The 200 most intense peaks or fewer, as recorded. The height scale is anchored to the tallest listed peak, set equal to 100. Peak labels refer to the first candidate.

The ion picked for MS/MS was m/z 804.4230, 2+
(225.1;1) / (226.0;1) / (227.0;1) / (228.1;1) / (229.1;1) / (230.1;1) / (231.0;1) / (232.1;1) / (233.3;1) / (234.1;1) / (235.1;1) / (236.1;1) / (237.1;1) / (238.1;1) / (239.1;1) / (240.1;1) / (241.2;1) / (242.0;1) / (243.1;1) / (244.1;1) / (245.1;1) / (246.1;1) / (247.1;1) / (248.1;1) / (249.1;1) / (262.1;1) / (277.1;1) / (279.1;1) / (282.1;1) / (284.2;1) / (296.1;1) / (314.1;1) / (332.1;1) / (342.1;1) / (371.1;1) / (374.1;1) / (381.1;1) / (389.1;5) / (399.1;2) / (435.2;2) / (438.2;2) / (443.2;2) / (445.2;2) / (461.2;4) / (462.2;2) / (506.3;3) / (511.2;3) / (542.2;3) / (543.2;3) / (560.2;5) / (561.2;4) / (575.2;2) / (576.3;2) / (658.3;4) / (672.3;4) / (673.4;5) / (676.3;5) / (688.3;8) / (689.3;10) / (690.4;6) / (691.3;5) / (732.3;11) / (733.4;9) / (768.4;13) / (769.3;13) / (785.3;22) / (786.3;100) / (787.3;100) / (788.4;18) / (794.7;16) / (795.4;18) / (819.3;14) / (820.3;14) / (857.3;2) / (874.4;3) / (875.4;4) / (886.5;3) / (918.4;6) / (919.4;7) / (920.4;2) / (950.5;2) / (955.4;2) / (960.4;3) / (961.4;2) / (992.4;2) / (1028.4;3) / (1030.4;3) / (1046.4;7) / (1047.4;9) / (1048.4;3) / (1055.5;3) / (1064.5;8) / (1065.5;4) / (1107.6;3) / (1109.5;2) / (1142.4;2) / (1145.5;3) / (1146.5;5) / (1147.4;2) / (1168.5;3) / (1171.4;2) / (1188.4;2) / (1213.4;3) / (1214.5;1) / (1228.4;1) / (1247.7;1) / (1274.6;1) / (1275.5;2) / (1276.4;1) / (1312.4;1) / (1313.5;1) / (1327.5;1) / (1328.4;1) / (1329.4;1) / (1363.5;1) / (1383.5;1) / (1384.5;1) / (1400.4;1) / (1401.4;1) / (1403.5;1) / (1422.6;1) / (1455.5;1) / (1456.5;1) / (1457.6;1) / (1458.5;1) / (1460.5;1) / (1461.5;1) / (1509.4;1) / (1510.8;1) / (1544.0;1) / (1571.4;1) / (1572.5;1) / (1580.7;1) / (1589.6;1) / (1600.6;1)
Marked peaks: b4 (461.2), b5 (560.2), b6 (688.3), b7 (787.3), b8 (874.4), y10-H2O (1030.4), b5-H2O (542.2), b7-H2O (769.3), b8-NH3 (857.3), prec-H2O(2+) (795.4), b7+i (788.4)
Peptide call: SPFEVQVSPEAGVQK(+6)
Est. probability: 99%
Other contenders: none close
Mods: a heavy SILAC label on K15
Calculated monoisotopic mass: 1606.8298 Da
Precursor mass error: +1.0 ppm
Bonds covered: 5 of 14
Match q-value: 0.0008
Protein: Filamin-C (FLNC, Q14315)
Position in protein: 559-573
Neutral mass: 1606.831 Da
Order not shown by the fragments: S1-E4, P9-K15

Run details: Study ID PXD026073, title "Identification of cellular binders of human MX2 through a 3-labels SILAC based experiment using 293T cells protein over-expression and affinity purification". Sample organism: Homo sapiens. Sample details: strain: 293T; material: cell lysate; extract: streptavidin affinity purification. Peptides were generated by digestion with trypsin. The measurements were made on LTQ Orbitrap Velos. MS2 resolution: low (0.5 m/z tolerance).